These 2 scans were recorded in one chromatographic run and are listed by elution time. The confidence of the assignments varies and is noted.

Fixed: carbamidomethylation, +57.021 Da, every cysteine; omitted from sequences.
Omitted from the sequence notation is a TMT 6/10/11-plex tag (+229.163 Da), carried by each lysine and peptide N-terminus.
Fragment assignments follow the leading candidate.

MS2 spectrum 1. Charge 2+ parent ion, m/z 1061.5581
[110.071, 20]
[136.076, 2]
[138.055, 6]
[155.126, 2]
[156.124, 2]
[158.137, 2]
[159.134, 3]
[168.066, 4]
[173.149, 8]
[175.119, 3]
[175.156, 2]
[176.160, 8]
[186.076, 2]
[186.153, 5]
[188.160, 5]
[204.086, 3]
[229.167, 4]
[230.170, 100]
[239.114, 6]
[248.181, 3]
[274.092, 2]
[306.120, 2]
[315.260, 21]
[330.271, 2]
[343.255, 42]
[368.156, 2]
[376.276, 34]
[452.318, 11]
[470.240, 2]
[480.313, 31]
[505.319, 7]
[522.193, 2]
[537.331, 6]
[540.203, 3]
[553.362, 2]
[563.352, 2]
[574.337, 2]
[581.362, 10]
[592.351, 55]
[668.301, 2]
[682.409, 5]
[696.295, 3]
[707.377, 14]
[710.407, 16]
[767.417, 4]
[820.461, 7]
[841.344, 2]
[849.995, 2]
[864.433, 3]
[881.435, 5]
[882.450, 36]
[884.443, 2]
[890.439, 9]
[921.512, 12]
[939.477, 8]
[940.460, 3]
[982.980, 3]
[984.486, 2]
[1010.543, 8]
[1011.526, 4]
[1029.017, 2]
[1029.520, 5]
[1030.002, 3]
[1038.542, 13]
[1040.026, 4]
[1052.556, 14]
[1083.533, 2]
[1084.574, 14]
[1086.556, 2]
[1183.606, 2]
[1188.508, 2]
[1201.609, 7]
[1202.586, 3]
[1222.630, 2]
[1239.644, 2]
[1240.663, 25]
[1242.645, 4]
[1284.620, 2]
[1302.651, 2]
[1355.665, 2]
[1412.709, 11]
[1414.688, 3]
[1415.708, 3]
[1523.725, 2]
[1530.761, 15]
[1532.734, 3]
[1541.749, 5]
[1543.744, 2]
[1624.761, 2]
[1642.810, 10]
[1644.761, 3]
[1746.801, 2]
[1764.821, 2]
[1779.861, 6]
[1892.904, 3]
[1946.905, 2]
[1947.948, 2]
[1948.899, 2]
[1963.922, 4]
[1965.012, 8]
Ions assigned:
376.276,y1 +K
505.319,y2 +E
592.351,y3 +S
707.377,y4 +N[Deamidated]
820.461,y5 +L
921.512,y6 +T
1084.574,y7 +Y
1240.663,y9 +GV
1412.709,y11 +GD
1541.749,y12 +E
1642.810,y13 +T
1779.861,y14 +H
890.439,y14++
343.255,b1 +L
480.313,b2 +H
581.362,b3 +T
710.407,b4 +E
767.417,b5 +G
882.450,b6 +D
939.477,b7 +G
470.240,b7++
1038.542,b8 +V
1201.609,b9 +Y
1302.651,b10 +T
1530.761,b12 +LN[Deamidated]
574.337,y3-H2O
881.435,y14-H2O++
563.352,b3-H2O
864.433,b6-H2O
1183.606,b9-H2O
315.260,a1
452.318,a2
553.362,a3
682.409,a4
1010.543,a8
1052.556,p-H2O++
239.114,int HT
368.156,int HTE
110.071,immonium H
136.076,immonium Y
230.170,intact tag
Suggested sequence: LHTEGDGVYTLN[Deamidated]SEK
Match confidence: 0.99
Formula: C87[13C]8H150N20[15N]2O32; Mass error: +1.0 ppm; Bond coverage: 14 of 14; Measured neutral mass: 2121.102 Da; Stretches of unproven order: none

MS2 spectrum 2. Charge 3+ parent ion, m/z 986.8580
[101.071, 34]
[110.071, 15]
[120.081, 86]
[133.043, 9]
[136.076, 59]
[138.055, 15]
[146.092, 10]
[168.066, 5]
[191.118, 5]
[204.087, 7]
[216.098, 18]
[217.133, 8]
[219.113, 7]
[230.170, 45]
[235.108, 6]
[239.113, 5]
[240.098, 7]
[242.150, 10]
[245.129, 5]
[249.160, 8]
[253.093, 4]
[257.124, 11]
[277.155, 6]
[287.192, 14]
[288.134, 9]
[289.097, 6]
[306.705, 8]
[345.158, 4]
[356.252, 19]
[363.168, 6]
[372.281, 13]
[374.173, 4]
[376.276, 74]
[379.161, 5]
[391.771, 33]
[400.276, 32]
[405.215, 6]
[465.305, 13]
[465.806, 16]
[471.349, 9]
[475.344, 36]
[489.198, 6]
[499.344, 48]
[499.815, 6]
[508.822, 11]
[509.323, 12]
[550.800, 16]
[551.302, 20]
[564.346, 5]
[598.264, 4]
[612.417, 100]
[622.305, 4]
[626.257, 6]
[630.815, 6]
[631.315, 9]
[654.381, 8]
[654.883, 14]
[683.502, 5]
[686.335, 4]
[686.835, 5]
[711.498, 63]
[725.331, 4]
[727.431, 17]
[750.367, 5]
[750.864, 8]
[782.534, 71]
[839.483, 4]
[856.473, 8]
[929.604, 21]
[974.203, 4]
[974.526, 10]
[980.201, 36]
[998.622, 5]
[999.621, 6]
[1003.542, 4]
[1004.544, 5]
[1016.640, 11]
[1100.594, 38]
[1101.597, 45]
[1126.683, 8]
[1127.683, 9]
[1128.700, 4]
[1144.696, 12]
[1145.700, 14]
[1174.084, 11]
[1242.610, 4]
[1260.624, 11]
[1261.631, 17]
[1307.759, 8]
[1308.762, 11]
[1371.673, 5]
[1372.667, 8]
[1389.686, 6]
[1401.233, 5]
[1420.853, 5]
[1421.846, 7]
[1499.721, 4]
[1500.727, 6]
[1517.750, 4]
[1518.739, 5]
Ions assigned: nothing assigned
Suggested sequence: unknown
Measured neutral mass: 2957.552 Da

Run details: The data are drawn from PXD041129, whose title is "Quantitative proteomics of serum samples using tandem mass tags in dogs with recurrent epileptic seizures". Biological source: Canis lupus. Experimental condition: material: serum. Cleaved with trypsin. Instrument used: Q Exactive.